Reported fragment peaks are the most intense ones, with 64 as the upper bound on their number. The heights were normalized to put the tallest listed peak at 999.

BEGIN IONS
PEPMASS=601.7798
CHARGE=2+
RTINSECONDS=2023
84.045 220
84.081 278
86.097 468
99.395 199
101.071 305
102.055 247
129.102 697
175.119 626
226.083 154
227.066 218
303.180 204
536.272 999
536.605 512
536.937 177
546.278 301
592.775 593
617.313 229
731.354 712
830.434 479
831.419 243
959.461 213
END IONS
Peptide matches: {"QDEVNAGWQR": "confident, 99%"}
Mods: none | Formula: C50H75N17O18 | Calculated monoisotopic mass: 1201.5476 Da | Mass error: -2.1 ppm | Order taken from the database: Q1-D2, G7-W8
Fragment annotation: y6 = 731.35, y1 = 175.12, parent-H2O 2+ = 592.78, y7 = 830.43, a1 = 101.07, y4 = 546.28, immonium E = 102.06, y5 = 617.31, immonium E-H2O = 84.05, b2-NH3 = 227.07, y8 = 959.46, y2 = 303.18, b2-H2O = 226.08

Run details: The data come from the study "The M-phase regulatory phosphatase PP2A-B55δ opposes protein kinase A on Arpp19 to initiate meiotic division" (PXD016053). Origin (species): Xenopus laevis. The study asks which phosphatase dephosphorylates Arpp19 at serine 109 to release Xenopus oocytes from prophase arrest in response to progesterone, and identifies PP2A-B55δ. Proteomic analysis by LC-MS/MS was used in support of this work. The protease here was trypsin. Source instrument: Q Exactive Plus.